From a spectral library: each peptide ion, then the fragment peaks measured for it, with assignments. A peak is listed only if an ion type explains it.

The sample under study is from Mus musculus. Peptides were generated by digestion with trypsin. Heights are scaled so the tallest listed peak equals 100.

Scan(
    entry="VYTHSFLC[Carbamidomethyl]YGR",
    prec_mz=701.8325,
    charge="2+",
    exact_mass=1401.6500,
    ions={110.07: (54, "H immonium"), 112.09: (8, "R-NH3 immonium"), 120.08: (10, "F immonium"), 136.08: (62, "Y immonium"), 157.11: (5, "y1-H2O"), 158.09: (19, "y1-NH3"), 175.12: (75, "y1"), 211.12: (7, "internal TH-CO"), 221.10: (5, "internal TH-H2O"), 225.10: (9, "internal HS"), 232.14: (5, "y2"), 235.14: (36, "a2"), 239.11: (26, "internal TH"), 263.14: (19, "b2"), 308.13: (5, "internal THS-H2O"), 326.14: (6, "internal THS"), 364.19: (6, "b3"), 395.20: (8, "y3"), 511.24: (25, "y8-H2O(2+)"), 520.24: (43, "y8(2+)"), 555.23: (19, "y4"), 561.76: (15, "y9-H2O(2+)"), 570.77: (25, "y9(2+)"), 643.29: (6, "y10-H2O(2+)"), 652.30: (11, "y10(2+)"), 668.32: (23, "y5"), 692.83: (13, "precursor-H2O(2+)"), 815.39: (43, "y6"), 884.41: (5, "y7-H2O"), 902.42: (100, "y7"), 1039.48: (30, "y8"), 1140.52: (27, "y9")}
)
Confidence in the match: almost certain, 99%

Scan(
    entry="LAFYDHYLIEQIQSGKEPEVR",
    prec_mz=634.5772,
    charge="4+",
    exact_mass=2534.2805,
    ions={101.07: (55, "Q immonium"), 102.06: (13, "E immonium"), 110.07: (27, "H immonium"), 120.08: (100, "F immonium"), 136.08: (50, "Y immonium"), 157.13: (70, "a2"), 175.12: (24, "y1"), 185.13: (43, "b2"), 214.15: (19, "internal QI-CO"), 240.10: (9, "internal EQ-H2O"), 242.15: (20, "internal QI"), 258.11: (11, "internal EQ"), 274.19: (44, "y2"), 500.28: (43, "y4"), 506.26: (8, "y9-H2O(2+)"), 506.76: (9, "y9-NH3(2+)"), 515.26: (9, "y9(2+)"), 629.32: (19, "y5"), 642.68: (9, "y16(3+)"), 700.36: (17, "y12(2+)"), 735.37: (14, "y18(3+)"), 757.41: (18, "y6"), 784.40: (24, "y19(3+)"), 808.07: (10, "y20(3+)"), 808.40: (19, "y20(3+) 13C"), 813.44: (10, "y14(2+)"), 814.44: (27, "y7"), 894.97: (9, "y15(2+)"), 901.47: (43, "y8"), 910.41: (13, "b7"), 1012.50: (16, "y9-NH3"), 1023.49: (11, "b8"), 1029.53: (35, "y9")}
)
Confidence in the match: almost certain, 99%

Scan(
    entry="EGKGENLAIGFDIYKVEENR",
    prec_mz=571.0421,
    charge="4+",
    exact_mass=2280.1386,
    ions={120.08: (100, "F immonium"), 136.08: (25, "Y immonium"), 175.12: (47, "y1"), 242.15: (13, "internal AIG"), 289.16: (17, "y2"), 320.12: (24, "internal GFD"), 364.69: (10, "b7(2+)"), 433.21: (16, "internal IGFD"), 547.24: (20, "y4"), 583.30: (15, "y9(2+)"), 597.26: (19, "b6-H2O"), 615.27: (22, "b6"), 646.31: (36, "y5"), 685.34: (55, "y11(2+)"), 710.35: (12, "b7-H2O"), 728.36: (14, "b7"), 741.88: (41, "y12(2+)"), 774.41: (33, "y6"), 777.39: (13, "y13(2+)"), 781.38: (10, "b8-H2O"), 799.39: (12, "b8"), 937.47: (49, "y7"), 1039.52: (22, "y18-NH3(2+)")}
)
Confidence in the match: almost certain, 99%

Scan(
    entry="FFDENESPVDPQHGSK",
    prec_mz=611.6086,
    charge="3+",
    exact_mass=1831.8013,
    ions={101.07: (3, "Q immonium"), 102.06: (6, "E immonium"), 110.07: (10, "H immonium"), 120.08: (100, "F immonium"), 129.10: (14, "y1-H2O"), 130.09: (4, "y1-NH3"), 147.11: (7, "y1"), 169.13: (8, "internal PV-CO"), 197.13: (4, "internal PV"), 216.10: (3, "internal EN-CO"), 226.08: (5, "internal EN-H2O"), 226.12: (3, "internal PQ"), 244.09: (10, "internal EN"), 245.08: (8, "internal DE"), 267.15: (33, "a2"), 291.17: (6, "y3"), 295.14: (5, "b2"), 312.15: (9, "internal PVD"), 327.17: (7, "y6(2+)"), 331.12: (4, "internal NES"), 359.12: (6, "internal DEN"), 428.23: (12, "y4"), 482.75: (8, "y9(2+)"), 526.26: (3, "y10(2+)"), 653.34: (45, "y6"), 768.36: (16, "y7"), 867.43: (5, "y8"), 964.48: (27, "y9"), 1051.52: (8, "y10")}
)
Confidence in the match: almost certain, 99%